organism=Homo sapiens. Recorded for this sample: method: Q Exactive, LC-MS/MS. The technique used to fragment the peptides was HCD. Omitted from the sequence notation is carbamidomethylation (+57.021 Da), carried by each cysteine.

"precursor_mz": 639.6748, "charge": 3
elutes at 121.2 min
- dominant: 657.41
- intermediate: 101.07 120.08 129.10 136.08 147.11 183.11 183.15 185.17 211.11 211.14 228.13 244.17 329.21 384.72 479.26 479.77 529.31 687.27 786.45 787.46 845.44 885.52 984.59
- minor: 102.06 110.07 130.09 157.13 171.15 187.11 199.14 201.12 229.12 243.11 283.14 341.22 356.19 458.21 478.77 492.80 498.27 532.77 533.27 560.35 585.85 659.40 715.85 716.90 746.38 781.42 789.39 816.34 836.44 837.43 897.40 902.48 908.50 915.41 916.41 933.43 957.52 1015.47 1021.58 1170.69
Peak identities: 147.11 y1 +K, 560.35 y5, 657.41 y6 +P, 329.21 y6++, 786.45 y7 +E, 885.52 y8 +V, 984.59 y9 +V, 492.80 y9++, 1170.69 y11 +SV, 585.85 y11++, 716.90 y13++ +DF, 781.42 y14++ +E, 845.44 y15++ +Q, 902.48 y16++ +N, 228.13 b2 +LN, 356.19 b3 +Q, 933.43 b8, 129.10 y1-H2O, 130.09 y1-NH3, 384.72 y7-H2O++, 836.44 y15-H2O++, 211.11 b2-NH3, 915.41 b8-H2O, 916.41 b8-NH3, 1015.47 b9-NH3, 171.15 internal-VV-CO, 183.11 internal-VT-H2O, 187.11 internal-SV, 199.14 internal-VV, 201.12 internal-VT, 229.12 internal-VE, 243.11 internal-NQ, 101.07 imm Q, 102.06 imm E, 120.08 imm F
Proposed sequence: LNQEDFSVVVEPGVTRK (0.99)
Bonds covered: 11 of 16 | Protein: Probable D-lactate dehydrogenase, mitochondrial (LDHD, Q86WU2) | Position in protein: 125-141 | Precursor neutral mass: 1916.003 Da